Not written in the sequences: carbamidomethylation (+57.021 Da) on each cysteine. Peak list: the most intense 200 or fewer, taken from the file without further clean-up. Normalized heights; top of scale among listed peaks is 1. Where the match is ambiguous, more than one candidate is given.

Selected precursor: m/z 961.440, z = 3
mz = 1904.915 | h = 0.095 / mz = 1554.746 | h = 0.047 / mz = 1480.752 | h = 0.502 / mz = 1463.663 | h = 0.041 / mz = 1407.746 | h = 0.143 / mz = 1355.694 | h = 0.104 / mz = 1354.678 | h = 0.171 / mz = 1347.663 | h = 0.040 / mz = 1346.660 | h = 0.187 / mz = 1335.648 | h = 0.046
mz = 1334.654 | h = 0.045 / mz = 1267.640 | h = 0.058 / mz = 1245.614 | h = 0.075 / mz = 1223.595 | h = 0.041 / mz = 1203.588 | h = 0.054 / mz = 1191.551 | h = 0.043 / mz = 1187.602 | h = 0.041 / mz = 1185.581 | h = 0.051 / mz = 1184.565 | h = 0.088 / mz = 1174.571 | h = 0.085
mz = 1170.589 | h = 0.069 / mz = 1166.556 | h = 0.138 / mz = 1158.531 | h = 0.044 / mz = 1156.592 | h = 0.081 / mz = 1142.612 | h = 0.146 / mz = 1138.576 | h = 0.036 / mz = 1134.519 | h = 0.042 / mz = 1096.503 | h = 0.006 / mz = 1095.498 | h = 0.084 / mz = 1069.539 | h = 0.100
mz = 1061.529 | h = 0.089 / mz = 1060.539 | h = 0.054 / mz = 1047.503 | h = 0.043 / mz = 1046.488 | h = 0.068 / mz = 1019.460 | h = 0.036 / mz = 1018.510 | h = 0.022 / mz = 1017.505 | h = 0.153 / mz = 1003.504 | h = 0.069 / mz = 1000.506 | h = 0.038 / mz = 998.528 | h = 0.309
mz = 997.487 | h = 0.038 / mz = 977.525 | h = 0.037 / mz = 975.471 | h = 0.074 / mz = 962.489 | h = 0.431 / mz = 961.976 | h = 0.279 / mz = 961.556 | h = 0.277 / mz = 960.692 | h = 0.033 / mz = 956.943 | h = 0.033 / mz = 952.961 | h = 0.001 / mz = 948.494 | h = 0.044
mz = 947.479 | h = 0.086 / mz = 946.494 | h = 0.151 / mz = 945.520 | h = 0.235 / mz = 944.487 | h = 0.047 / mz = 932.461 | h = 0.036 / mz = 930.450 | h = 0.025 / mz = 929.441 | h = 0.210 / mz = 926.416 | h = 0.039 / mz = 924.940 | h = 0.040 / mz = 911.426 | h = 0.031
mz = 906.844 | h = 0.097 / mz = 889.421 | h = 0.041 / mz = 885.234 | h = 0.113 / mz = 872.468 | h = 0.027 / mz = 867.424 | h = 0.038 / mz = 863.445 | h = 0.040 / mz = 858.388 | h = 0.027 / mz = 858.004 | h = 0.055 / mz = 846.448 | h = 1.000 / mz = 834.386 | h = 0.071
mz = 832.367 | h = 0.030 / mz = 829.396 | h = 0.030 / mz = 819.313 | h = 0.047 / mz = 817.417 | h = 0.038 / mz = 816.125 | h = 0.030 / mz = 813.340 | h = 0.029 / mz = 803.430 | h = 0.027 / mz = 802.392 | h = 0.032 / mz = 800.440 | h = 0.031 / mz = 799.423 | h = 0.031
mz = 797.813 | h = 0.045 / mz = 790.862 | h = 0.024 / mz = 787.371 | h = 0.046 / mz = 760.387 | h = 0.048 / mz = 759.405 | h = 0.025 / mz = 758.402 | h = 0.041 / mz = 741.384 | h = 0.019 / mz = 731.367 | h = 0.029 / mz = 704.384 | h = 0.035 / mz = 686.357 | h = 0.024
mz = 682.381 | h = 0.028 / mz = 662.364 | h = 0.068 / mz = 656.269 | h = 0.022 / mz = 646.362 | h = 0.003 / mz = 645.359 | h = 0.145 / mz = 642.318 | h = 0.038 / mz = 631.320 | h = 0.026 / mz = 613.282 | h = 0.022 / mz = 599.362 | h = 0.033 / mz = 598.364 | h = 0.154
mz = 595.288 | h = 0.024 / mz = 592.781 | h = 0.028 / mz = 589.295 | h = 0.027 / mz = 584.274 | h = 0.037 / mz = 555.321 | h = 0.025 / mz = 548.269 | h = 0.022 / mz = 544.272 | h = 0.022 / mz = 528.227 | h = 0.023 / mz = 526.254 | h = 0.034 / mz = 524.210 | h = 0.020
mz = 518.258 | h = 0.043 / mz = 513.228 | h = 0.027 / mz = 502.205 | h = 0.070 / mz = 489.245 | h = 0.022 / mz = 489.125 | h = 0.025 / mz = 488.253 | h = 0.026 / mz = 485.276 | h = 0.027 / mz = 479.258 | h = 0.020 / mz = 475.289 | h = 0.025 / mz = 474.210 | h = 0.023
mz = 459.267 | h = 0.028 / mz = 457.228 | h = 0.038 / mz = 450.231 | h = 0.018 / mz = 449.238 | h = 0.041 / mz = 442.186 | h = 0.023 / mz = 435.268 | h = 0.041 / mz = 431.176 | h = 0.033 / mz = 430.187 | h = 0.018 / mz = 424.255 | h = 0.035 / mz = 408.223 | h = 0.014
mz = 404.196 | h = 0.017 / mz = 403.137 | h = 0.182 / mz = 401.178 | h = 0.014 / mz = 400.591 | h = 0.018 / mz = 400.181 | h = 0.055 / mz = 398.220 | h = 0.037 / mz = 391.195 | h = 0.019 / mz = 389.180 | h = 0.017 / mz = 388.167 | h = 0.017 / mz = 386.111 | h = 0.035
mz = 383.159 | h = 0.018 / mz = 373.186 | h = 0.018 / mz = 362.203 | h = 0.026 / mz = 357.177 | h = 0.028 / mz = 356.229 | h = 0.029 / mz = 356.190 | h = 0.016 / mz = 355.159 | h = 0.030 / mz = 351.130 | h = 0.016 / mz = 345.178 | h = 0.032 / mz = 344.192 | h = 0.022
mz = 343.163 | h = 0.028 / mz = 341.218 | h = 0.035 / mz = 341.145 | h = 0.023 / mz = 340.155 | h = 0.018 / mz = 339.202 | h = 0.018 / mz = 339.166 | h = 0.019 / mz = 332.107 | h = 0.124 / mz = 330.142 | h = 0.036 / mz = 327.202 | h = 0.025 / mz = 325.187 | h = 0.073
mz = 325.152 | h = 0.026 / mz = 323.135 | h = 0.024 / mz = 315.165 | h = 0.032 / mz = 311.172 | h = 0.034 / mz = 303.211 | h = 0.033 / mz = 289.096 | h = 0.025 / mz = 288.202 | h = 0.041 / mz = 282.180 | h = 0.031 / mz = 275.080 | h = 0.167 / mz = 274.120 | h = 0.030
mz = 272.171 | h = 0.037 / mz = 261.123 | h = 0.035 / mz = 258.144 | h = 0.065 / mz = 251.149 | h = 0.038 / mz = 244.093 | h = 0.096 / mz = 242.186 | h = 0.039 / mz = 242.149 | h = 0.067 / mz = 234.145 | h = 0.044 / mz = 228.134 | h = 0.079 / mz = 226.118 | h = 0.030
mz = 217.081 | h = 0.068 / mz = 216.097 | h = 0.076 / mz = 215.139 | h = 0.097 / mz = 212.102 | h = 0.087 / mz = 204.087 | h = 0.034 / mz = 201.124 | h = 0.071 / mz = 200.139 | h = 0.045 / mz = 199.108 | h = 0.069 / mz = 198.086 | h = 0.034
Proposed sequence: NCQVIACSTDSQYSHLAWDNLDRK at M+1
Probability correct: 85%
Other contenders: none found
Modifications: only the fixed ones; Intensity explained: 11%; Neutral mass: 2881.298 Da (M+1 peak); Stretches of unproven order: N1-C2, I5-Y13, H15-L16, A17-W18, N20-D22, R23-K24
Fragment annotation: b2 at 275.080 | y2 at 303.211 | b3-NH3 at 386.111 | b3 at 403.137 | a4 at 474.210 | b4 at 502.205 | y5 at 645.359 | y5 M+1 at 646.362 | y6 at 760.387 | y7-NH3 at 929.441 | y7-NH3 M+1 at 930.450 | y8 at 1017.505 | y8 M+1 at 1018.510 | y10 at 1267.640 | y11 at 1354.678

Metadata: The sample was taken from Schistosoma mansoni. Conditions of this sample: material: male posterior third (back end); time: adult, 45 days after mouse infection; sex: male. Protease: trypsin.